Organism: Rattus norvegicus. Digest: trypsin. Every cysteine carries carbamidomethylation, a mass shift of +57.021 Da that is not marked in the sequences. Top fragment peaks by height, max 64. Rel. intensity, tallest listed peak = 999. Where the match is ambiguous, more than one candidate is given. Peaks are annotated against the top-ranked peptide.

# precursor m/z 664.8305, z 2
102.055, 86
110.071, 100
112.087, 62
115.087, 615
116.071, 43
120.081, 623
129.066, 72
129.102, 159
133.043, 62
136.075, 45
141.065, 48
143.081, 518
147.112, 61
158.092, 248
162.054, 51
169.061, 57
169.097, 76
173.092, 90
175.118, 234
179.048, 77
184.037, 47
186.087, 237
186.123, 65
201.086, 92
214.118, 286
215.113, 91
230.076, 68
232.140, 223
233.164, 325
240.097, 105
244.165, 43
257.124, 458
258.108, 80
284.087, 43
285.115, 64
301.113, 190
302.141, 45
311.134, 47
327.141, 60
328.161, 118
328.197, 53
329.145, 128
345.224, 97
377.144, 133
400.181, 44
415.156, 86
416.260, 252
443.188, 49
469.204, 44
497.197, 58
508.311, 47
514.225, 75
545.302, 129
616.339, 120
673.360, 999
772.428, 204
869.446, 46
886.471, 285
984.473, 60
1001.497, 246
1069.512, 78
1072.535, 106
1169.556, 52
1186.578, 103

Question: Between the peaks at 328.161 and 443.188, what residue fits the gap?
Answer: Delta = 115.027; match: aspartate (D) (residue mass 115.027).

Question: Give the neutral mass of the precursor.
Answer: It is 1327.646 Da, since (m/z − 1.00728) × 2 gives that value.

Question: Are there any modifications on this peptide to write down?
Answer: Yes, it is modified: carbamylation on the N-terminus.

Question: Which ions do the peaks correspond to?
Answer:
y7: 673.360
a1: 115.087
b1: 143.081
b2: 257.124
internal NV: 214.118
y9: 886.471
y4: 416.260
y1-NH3: 158.092
y10: 1001.497
internal NA: 186.087
y1: 175.118
y2: 232.140
y8: 772.428
internal NAD: 301.113
y5: 545.302
internal DNV: 329.145
y6: 616.339
b3: 328.161
y11: 1072.535
b2-NH3: 240.097
y12: 1186.578
y3: 345.224
internal AE: 201.086
y2-NH3: 215.113
internal AE-CO: 173.092
E immonium: 102.055
internal NADN: 415.156
internal GAE: 258.108
internal GA: 129.066
internal DN: 230.076
internal NV-CO: 186.123
R-NH3 immonium: 112.087
y10-NH3: 984.473
y3-NH3: 328.197
y12-NH3: 1169.556
b4: 443.188
b3-NH3: 311.134
y9-NH3: 869.446
internal ADNV: 400.181

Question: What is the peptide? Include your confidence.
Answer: [Carbamyl]-VNADNVGAEALGR (85%)

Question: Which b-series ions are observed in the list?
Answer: b1, b2, b3 and b4.

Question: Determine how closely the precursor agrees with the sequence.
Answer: Using the theoretical m/z of 664.8313, one obtains an error of -1.2 ppm.